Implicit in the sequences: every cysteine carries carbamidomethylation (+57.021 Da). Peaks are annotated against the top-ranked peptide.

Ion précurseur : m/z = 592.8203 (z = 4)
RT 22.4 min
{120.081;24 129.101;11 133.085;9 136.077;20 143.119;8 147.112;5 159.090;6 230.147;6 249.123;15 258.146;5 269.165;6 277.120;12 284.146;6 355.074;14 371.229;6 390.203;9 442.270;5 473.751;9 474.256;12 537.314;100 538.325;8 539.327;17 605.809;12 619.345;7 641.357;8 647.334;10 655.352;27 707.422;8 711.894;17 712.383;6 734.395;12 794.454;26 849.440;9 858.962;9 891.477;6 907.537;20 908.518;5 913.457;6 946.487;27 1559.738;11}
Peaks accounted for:
* 147.112 = y1 +K
* 474.256 = y4 +PET
* 734.395 = y6 +FL
* 849.440 = y7 +D
* 946.487 = y8 +P
* 473.751 = y8^2
* 619.345 = y16^3
* 605.809 = b10^2
* 655.352 = b11^2 +V
* 711.894 = b12^2 +L
* 891.477 = b15^2 +PDF
* 129.101 = y1-18
* 230.147 = y2-18
* 120.081 = b2-18^2
Interpretation: KQQQQLRDQGVLPDFLPETK, probability 0.90
Molecular formula: C104H170N30O33
Calculated monoisotopic mass: 2367.2547 Da
Backbone bonds with an ion: 9 of 19
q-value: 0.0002
Measured neutral mass: 2367.252 Da
Order taken from the database: K1-Q4, Q5-G10, P17-T19

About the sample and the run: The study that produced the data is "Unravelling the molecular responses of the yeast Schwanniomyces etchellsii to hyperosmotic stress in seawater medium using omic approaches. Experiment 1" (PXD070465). Experimental condition: organism: Schwanniomyces etchellsii; strain: CECT 11406; material: yeast cells. The sample was digested using trypsin. Spectrometer: TripleTOF 6600+.